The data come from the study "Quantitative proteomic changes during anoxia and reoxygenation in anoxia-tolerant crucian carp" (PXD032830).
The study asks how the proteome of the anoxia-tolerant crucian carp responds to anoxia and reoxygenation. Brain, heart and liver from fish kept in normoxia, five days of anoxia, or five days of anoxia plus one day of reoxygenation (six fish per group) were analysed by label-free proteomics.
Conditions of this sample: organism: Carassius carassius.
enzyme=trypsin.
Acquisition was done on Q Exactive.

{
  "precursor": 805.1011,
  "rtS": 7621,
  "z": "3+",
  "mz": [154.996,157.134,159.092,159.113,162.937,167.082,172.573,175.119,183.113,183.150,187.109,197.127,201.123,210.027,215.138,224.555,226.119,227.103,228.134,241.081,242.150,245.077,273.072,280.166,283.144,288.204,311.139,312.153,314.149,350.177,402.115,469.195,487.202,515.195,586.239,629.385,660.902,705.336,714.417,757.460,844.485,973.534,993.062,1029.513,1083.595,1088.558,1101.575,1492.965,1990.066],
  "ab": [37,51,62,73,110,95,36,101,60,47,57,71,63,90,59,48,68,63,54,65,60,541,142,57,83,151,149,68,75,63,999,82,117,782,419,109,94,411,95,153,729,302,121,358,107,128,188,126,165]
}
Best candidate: SVYAHFPINVAIQESGALVEIR (confidence 90%)
Mods: none; Theoretical neutral mass: 2412.2801 Da; Precursor error: +0.5 ppm; Matched intensity: 34%; Precursor neutral mass: 2412.281 Da; Residues the ladder does not order: S1-V2, A4-F6, P7-N9, V10-I12, G16-E20
Assigned peaks:
- y8, 844.485
- b6, 705.336
- b9, 1029.513
- y9, 973.534
- y10, 1101.575
- y7, 757.460
- y2, 288.204
- y10-H2O, 1083.595
- y1, 175.119
- a2, 159.113
- b3, 350.177
- internal GAL, 242.150
- b2, 187.109